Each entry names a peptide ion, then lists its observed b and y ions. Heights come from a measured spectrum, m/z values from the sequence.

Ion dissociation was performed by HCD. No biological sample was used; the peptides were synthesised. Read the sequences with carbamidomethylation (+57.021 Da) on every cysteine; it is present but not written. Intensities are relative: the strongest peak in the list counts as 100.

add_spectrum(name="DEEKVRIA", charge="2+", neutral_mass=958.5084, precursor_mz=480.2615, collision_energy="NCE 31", moz=[458.309, 715.446, 586.404, 245.077, 359.240, 379.196, 358.227, 422.748, 374.119, 293.705, 757.384, 203.139, 435.738, 601.283, 844.489], I=[100, 92, 81, 52, 46, 29, 17, 16, 10, 8, 8, 7, 7, 5, 5], label=["y4", "y6", "y5", "b2", "y3", "b6²⁺", "y6²⁺", "y7²⁺", "b3", "y5²⁺", "b6", "y2", "b7²⁺", "b5", "y7"])

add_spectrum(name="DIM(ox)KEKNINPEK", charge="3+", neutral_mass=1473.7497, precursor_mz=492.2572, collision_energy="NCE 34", moz=[147.113, 623.827, 373.208, 487.251, 486.261, 550.309, 229.118, 600.335, 714.378, 551.782, 276.155, 244.129, 376.154, 438.218, 633.291, 421.740, 494.760, 971.516, 664.829, 680.369, 842.473, 187.108, 761.386, 1102.556], I=[100, 82, 73, 52, 33, 33, 27, 23, 18, 13, 12, 10, 10, 9, 7, 5, 5, 5, 4, 4, 4, 3, 3, 3], label=["y1", "y10²⁺", "y3", "y4", "y8²⁺", "y9²⁺", "b2", "y5", "y6", "b9²⁺", "y2", "y4²⁺", "b3", "b7²⁺", "b5", "y7²⁺", "b8²⁺", "y8", "b11²⁺", "y11²⁺", "y7", "y3²⁺", "b6", "b9"])

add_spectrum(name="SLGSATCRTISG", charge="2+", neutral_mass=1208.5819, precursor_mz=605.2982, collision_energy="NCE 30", moz=[1009.473, 201.123, 794.383, 865.420, 163.071, 934.441, 952.452, 467.724, 693.335, 258.145, 1047.525, 345.177, 276.155, 433.213], I=[100, 53, 40, 23, 20, 16, 16, 15, 14, 11, 9, 7, 3, 3], label=["y10", "b2", "y7", "y8", "y2", "b9", "y9", "b9²⁺", "y6", "b3", "b10", "b4", "y3", "y8²⁺"])

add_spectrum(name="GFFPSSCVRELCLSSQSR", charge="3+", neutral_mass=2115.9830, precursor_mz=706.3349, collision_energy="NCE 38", moz=[883.420, 834.893, 791.377, 175.119, 205.097, 564.274, 837.388, 677.358, 747.861, 956.954, 667.846, 950.472, 1079.515, 419.198, 618.312, 477.242], I=[100, 56, 29, 19, 17, 13, 9, 8, 8, 8, 7, 7, 7, 6, 3, 2], label=["y15²⁺", "y14²⁺", "y13²⁺", "y1", "b2", "y5", "y7", "y6", "y12²⁺", "y16²⁺", "y11²⁺", "y8", "y9", "y7²⁺", "y10²⁺", "y4"])

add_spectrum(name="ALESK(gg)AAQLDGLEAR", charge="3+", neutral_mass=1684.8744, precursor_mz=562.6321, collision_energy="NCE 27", moz=[660.331, 773.415, 545.304, 185.128, 751.384, 686.863, 375.199, 1043.548, 972.511, 901.474, 643.341, 913.474, 246.156, 714.378, 785.415, 175.119, 314.171, 488.283, 401.203, 393.211, 457.241, 387.211, 451.241, 807.926, 357.693, 486.759], I=[100, 63, 62, 46, 33, 31, 24, 24, 22, 19, 18, 17, 13, 11, 10, 9, 8, 8, 7, 5, 4, 3, 3, 3, 2, 2], label=["y6", "y7", "y5", "b2", "y13²⁺", "y12²⁺", "y3", "y10", "y9", "y8", "b5", "b8", "y2", "b6", "b7", "y1", "b3", "y4", "b4", "b7²⁺", "b8²⁺", "y7²⁺", "y8²⁺", "y14²⁺", "b6²⁺", "y9²⁺"])

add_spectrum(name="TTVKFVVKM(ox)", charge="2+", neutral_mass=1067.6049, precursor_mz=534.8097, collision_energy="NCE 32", moz=[166.053, 294.148, 203.103, 639.353, 393.217, 676.403, 767.448, 775.471, 384.228, 433.762, 577.334, 484.286, 492.285, 866.517, 430.266, 452.287, 302.171, 903.566, 967.565], I=[100, 58, 38, 34, 26, 25, 25, 20, 18, 18, 18, 15, 14, 14, 8, 5, 4, 4, 2], label=["y1", "y2", "b2", "y5", "y3", "b6", "y6", "b7", "y6²⁺", "y7²⁺", "b5", "y8²⁺", "y4", "y7", "b4", "b8²⁺", "b3", "b8", "y8"])

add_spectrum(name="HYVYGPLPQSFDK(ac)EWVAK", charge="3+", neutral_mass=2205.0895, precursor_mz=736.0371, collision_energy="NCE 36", moz=[620.283, 301.130, 830.420, 802.446, 218.150, 400.198, 1151.573, 147.113, 317.218, 503.298, 563.261, 917.473, 1064.541, 632.340, 717.336, 359.171, 688.846, 1055.531, 1279.632, 1376.684], I=[100, 60, 44, 42, 31, 30, 26, 21, 19, 18, 15, 14, 12, 10, 5, 4, 4, 4, 4, 4], label=["b5", "b2", "b7", "y6", "y2", "b3", "y9", "y1", "y3", "y4", "b4", "y7", "y8", "y5", "b6", "b6²⁺", "y11²⁺", "b9", "y10", "y11"])

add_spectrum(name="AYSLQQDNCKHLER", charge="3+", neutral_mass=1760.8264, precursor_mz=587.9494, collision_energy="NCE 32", moz=[764.370, 664.312, 554.305, 720.854, 235.108, 600.283, 956.473, 1199.559, 536.254, 322.140, 1071.500, 175.119, 417.246, 845.902, 682.399, 304.162, 478.740, 842.430], I=[100, 29, 25, 24, 22, 20, 16, 14, 13, 12, 12, 11, 11, 10, 8, 7, 7, 3], label=["y12²⁺", "y10²⁺", "y4", "y11²⁺", "b2", "y9²⁺", "y7", "y9", "y8²⁺", "b3", "y8", "y1", "y3", "y13²⁺", "y5", "y2", "y7²⁺", "y6"])

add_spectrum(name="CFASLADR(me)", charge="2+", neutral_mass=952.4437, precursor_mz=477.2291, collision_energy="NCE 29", moz=[646.352, 575.315, 189.135, 308.106, 379.143, 375.199, 488.283, 793.420, 304.162, 466.175], I=[100, 49, 22, 22, 17, 14, 14, 14, 5, 2], label=["y6", "y5", "y1", "b2", "b3", "y3", "y4", "y7", "y2", "b4"])

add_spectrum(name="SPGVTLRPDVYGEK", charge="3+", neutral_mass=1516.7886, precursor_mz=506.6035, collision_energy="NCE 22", moz=[667.359, 589.314, 185.092, 638.848, 715.886, 341.182, 242.114, 538.790, 356.211, 147.113, 482.248, 686.349, 807.388, 442.230, 595.309], I=[100, 49, 16, 10, 9, 8, 6, 6, 3, 2, 2, 2, 2, 1, 1], label=["y12²⁺", "y10²⁺", "b2", "y11²⁺", "y13²⁺", "b4", "b3", "y9²⁺", "b7²⁺", "y1", "y8²⁺", "b13²⁺", "y7", "b5", "y5"])

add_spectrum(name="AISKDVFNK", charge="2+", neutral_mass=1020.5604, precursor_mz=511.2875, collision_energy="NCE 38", moz=[837.446, 408.224, 261.156, 622.320, 185.128, 147.113, 507.293, 515.282, 750.414, 419.227, 614.351, 375.711, 761.419, 272.160, 475.769, 950.531, 254.150, 258.145], I=[100, 77, 76, 70, 56, 48, 39, 33, 28, 21, 18, 8, 7, 6, 5, 3, 2, 2], label=["y7", "y3", "y2", "y5", "b2", "y1", "y4", "b5", "y6", "y7²⁺", "b6", "y6²⁺", "b7", "b3", "y8²⁺", "y8", "y4²⁺", "b5²⁺"])

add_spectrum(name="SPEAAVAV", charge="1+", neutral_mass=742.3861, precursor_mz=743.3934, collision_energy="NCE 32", moz=[456.209, 385.172, 555.277, 314.135, 185.092, 626.314, 189.123], I=[100, 43, 34, 28, 14, 9, 4], label=["b5", "b4", "b6", "b3", "b2", "b7", "y2"])

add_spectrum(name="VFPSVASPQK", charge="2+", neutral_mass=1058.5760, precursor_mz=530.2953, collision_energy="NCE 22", moz=[407.227, 813.446, 247.144, 530.297, 480.761, 459.256, 716.394, 629.362], I=[100, 34, 12, 8, 4, 2, 2, 1], label=["y8²⁺", "y8", "b2", "b5", "y9²⁺", "y4", "y7", "y6"])